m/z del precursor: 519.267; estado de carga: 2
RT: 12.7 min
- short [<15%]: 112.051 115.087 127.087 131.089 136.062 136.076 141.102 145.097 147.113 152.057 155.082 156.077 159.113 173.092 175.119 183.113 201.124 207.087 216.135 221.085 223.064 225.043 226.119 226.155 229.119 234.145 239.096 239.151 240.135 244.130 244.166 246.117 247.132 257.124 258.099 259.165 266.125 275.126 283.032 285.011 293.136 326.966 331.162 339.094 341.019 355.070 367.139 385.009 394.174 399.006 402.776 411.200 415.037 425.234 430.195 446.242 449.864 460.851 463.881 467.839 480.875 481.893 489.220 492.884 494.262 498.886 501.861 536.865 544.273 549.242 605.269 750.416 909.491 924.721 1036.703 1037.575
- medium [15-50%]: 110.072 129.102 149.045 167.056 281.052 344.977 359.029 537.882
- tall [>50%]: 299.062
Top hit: ATDKQPYSK, 90%
Matched intensity: 10%
Bonds covered: 5 of 8
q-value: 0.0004
From protein: Ceramide glucosyltransferase (UGCG, Q16739)
Residues: 41-49
Peaks accounted for: y1 = 147.113, y2 = 234.145, y4 = 494.262, y6 = 750.416, b2 = 173.092, b5 = 544.273, y1-H2O = 129.102, y2-H2O = 216.135, b2-H2O = 155.082, a2 = 145.097, imm. Y = 136.076

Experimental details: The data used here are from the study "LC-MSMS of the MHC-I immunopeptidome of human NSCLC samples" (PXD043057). Species: Homo sapiens. The sample: material: lung tumor tissue; clinical group: non-small cell lung carcinoma; extract: MHC class I immunoprecipitation (W6/32), eluted peptides. The peptides went into the measurement without being digested by a protease. Instrument of acquisition: orbitrap.